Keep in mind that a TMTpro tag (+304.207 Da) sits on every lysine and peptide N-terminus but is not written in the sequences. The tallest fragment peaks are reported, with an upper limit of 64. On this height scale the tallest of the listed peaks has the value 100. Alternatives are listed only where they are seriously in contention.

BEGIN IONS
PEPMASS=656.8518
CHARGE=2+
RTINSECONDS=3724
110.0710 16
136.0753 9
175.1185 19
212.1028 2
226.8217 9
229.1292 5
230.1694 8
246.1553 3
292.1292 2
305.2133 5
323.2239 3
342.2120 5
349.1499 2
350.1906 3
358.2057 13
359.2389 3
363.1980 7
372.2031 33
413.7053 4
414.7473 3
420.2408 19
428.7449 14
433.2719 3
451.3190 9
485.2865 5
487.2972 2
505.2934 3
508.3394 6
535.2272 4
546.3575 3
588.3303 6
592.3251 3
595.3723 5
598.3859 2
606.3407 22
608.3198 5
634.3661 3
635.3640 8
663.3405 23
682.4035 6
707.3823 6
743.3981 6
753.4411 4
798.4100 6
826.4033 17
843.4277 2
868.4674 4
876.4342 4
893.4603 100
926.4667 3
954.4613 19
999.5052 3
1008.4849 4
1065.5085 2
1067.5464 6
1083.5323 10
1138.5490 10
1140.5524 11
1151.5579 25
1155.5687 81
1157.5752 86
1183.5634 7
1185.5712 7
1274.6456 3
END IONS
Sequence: DWGYQLAR
Chance of being right: 99%
Modifications: only the fixed ones
Molecular formula: C54[13C]7H90N14[15N]2O16
Calculated mass: 1311.6896 Da
Precursor mass error: -0.4 ppm
Matched intensity: 35%
Bonds covered: 7 of 7
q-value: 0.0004
Measured neutral mass: 1311.689 Da
Order not fixed by the main ion series: none
Fragment ions:
y7	893.46
b3	663.34
y1	175.12
b5	954.46
b1	420.24
b4	826.40
Y immonium	136.08
b6	1067.55
y6	707.38
a4	798.41
intact tag	305.21
y2-NH3	229.13
y3-NH3	342.21
internal WGYQ	535.23
y7-NH3	876.43
y3	359.24
a5	926.47
y2	246.16
y4	487.30
internal GYQ	349.15

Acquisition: The proteins underwent trypsin digestion. Acquired on Orbitrap Fusion Lumos.